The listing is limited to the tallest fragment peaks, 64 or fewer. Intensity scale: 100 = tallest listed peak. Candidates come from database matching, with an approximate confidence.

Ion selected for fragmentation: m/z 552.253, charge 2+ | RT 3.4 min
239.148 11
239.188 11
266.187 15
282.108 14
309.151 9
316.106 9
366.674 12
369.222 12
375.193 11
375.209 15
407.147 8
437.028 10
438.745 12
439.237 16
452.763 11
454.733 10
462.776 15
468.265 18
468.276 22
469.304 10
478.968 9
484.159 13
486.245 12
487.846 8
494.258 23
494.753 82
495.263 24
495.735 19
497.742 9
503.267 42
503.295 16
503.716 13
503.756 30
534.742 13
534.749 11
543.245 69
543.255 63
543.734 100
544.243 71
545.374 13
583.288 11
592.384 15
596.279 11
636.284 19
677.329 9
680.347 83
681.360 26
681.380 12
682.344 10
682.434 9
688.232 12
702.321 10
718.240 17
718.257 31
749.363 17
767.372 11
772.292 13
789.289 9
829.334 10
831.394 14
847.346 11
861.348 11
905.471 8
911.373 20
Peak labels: 468.265 -> y4; 583.288 -> y5; 680.347 -> y6; 847.346 -> y7; 749.363 -> y7-H3PO4; 829.334 -> y7-H2O; 375.193 -> y7-H3PO4²⁺; 439.237 -> y8-H3PO4²⁺; 239.148 -> b2-H2O; 911.373 -> b8-H2O; 503.267 -> precursor-H3PO4²⁺; 543.245 -> precursor-H2O²⁺; 543.734 -> precursor-NH3²⁺
Possible peptides: {"QKS[Phospho]PDGVHR": 0.99}
Elemental formula: C42H71N16O17P
Calculated monoisotopic mass: 1102.4921 Da
Share of listed intensity explained: 32%
Bond coverage: 4 of 8
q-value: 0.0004
Taxon: Homo sapiens

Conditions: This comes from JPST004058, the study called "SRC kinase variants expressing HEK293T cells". Organism: Homo sapiens. Recorded for this sample: strain: HEK293T; material: cell lysate; extract: TiO2 phosphopeptide enrichment. Proteins were cut into peptides with trypsin.